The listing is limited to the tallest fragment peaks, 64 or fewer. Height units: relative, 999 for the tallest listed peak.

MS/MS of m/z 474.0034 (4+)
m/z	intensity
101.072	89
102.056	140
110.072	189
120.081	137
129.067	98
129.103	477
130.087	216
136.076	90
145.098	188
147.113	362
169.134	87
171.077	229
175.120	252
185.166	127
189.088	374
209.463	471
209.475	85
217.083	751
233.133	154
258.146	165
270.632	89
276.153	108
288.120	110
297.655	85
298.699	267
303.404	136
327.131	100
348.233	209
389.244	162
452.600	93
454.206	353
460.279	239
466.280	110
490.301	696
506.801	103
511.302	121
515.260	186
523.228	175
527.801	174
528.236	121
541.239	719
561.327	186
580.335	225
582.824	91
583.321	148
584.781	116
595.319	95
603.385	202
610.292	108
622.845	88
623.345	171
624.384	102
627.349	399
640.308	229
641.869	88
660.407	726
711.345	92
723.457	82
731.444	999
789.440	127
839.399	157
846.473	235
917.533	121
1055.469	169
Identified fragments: [(147.113, "y1 +K"), (276.153, "y2 +E"), (389.244, "y3 +L"), (460.279, "y4 +A"), (561.327, "y5 +T"), (789.440, "y7 +DI"), (917.533, "y8 +K"), (527.801, "y9²⁺ +H"), (627.349, "y11²⁺ +AQ"), (454.206, "b4"), (541.239, "b5 +S"), (640.308, "b6 +V"), (711.345, "b7 +A"), (839.399, "b8 +Q"), (610.292, "b11²⁺ +HKD"), (129.103, "y1-H2O"), (130.087, "y1-NH3"), (258.146, "y2-H2O"), (582.824, "y10-H2O²⁺"), (583.321, "y10-NH3²⁺"), (523.228, "b5-H2O"), (101.072, "immonium Q"), (102.056, "immonium E"), (110.072, "immonium H")]
Putative peptide: (pyro)-QRADSVAQHKDITALEK
Certainty: very high
Other possibilities: none
Precursor error: +4.9 ppm
Matched intensity: 37%
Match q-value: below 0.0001
Stretches of unproven order: Q1-D4

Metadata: Organism of origin: Drosophila melanogaster. The peptides result from digestion with trypsin. Peptide fragmentation: HCD.